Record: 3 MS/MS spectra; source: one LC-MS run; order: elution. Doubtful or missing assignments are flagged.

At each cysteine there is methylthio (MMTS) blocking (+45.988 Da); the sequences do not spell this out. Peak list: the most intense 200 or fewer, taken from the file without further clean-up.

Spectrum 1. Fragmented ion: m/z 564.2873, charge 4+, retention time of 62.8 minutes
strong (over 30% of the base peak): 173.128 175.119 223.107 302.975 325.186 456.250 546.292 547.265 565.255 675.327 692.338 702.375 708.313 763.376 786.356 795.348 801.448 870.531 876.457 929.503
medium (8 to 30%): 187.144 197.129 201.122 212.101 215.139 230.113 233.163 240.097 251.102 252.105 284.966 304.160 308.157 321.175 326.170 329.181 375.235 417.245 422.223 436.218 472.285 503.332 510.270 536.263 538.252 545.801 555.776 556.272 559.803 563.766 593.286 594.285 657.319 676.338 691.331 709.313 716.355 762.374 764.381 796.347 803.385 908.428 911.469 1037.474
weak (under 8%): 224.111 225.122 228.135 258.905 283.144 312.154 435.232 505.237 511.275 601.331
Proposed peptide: KVFKPSQGM[Oxidation]VVEISN[Deamidated]GNTSSK
Conf.: 98%
Also possible: none in contention
Share of listed intensity explained: 20%
Bonds covered: 12 of 20
Stretches of unproven order: K1-F3, P5-M9, S19-K21
Identified fragments:
y_3 321.175
b_3 375.235
y_4 422.223
b_4 503.332
b_9++ 510.270
y_5 536.263
b_10++ 559.803
y_6 593.286
y_6 isotope 594.285
y_7 708.313
y_7 isotope 709.313
y_8 795.348
y_8 isotope 796.347
y_9 908.428
y_10 1037.474

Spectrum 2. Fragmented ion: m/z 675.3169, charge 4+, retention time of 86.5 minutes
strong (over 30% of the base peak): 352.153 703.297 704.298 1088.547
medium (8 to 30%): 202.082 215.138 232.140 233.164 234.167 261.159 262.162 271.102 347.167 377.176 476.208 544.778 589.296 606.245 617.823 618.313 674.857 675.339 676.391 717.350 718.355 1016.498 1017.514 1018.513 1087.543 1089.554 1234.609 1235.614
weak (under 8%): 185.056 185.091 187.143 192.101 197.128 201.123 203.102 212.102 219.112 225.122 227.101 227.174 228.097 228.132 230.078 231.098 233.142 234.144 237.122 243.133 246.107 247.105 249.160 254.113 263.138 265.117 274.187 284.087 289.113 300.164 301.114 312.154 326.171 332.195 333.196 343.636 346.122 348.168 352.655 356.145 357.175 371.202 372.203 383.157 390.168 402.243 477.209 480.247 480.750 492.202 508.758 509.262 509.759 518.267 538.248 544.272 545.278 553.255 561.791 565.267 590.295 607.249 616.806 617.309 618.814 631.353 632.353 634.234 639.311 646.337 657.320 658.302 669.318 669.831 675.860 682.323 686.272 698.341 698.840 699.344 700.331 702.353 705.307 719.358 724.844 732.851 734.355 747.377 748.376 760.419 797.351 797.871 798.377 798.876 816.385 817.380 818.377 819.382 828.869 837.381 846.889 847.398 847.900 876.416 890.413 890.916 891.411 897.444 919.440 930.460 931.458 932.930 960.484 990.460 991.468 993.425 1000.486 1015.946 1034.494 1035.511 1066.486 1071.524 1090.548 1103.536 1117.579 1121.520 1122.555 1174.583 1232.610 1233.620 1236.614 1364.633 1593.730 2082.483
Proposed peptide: GNESDK[GG]FTKIETESTTIPNDSDR
Conf.: 30%
Also possible: GNESDKFTK[GG]IETESTTIPNDSDR, probability 5%
Identified fragments under the best match:
b_3-NH3 284.087
b_3 301.114
y_6-NH3++ 343.636
y_6++ 352.153
y_6++ isotope 352.655
y_3 377.176
y_4 492.202
y_10++ 553.255
y_5 606.245
y_5 isotope 607.249
b_11++ 682.323
y_6-NH3 686.272
b_18+++ 698.341
y_6 703.297
y_6 isotope 704.298
y_6 2nd isotope 705.307
b_12++ 732.851
y_7-H2O 798.377
y_7 816.385
b_16-H2O++ 932.930
b_8 993.425
b_9 1121.520
b_10 1234.609
b_10 isotope 1235.614
b_10 2nd isotope 1236.614
b_13 1593.730

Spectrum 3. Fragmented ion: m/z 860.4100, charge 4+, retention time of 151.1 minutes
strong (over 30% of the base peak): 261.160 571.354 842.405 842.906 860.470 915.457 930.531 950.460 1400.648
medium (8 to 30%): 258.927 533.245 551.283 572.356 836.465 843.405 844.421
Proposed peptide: FLTDEILNKDAQCQSPPCSFNGVHQPSLVR isolated at M+3
Conf.: 50%
Also possible: FLTDEILNKDAQCQSPPCSFN[Deamidated]GVHQPSLVR isolated at M+2, probability 5%
Identified fragments under the best match:
b_2 261.160
y_5 571.354
y_5 isotope 572.356
y_7 836.465
y_15++ 842.405
y_15++ isotope 842.906
y_15++ 2nd isotope 843.405

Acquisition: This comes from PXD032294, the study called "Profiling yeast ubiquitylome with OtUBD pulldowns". Sample: Saccharomyces cerevisiae. Sample conditions: material: whole cell lysate, affinity pulldown eluate; medium: YPD; time: mid-exponential phase. Proteolytic enzyme: trypsin. Instrument: Q Exactive.